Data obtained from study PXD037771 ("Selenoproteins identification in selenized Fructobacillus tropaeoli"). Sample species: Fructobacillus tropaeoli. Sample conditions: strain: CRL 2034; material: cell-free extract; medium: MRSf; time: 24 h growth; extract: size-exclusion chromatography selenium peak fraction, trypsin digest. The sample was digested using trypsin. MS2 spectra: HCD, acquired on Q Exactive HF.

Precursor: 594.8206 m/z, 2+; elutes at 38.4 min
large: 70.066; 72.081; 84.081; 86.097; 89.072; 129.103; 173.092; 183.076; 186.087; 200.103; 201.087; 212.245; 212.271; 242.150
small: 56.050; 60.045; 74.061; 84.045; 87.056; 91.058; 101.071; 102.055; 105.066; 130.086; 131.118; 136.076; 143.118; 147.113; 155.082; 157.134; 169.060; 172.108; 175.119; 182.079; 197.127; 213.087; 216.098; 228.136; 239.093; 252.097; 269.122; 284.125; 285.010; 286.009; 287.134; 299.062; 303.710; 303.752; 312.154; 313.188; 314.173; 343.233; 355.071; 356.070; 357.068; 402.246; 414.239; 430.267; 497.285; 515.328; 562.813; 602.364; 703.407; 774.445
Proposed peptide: AQSQATSLNIR
How sure: very strong
Mods: none | Molecular formula: C48H85N17O18 | Monoisotopic mass: 1187.6258 Da | Precursor mass error: +0.7 ppm | Matched intensity: 31% | Source protein: Uncharacterized protein (FTRO_0080080, A0A3F3HAY8) | Residues: 38-48 | Taxon: Fructobacillus tropaeoli | Observed mass: 1187.627 Da | Residues the ladder does not order: A1-Q2, N9-I10
Assigned peaks: 60.045 -> imm. S, 74.061 -> imm. T, 84.045 -> imm. Q-NH3, 86.097 -> imm. L/I, 87.056 -> imm. N, 101.071 -> imm. Q, 172.108 -> a(2), 175.119 -> y(1), 183.076 -> b(2)-NH3, 200.103 -> b(2), 269.122 -> b(3)-H2O, 287.134 -> b(3), 402.246 -> y(3), 515.328 -> y(4), 602.364 -> y(5), 703.407 -> y(6), 774.445 -> y(7)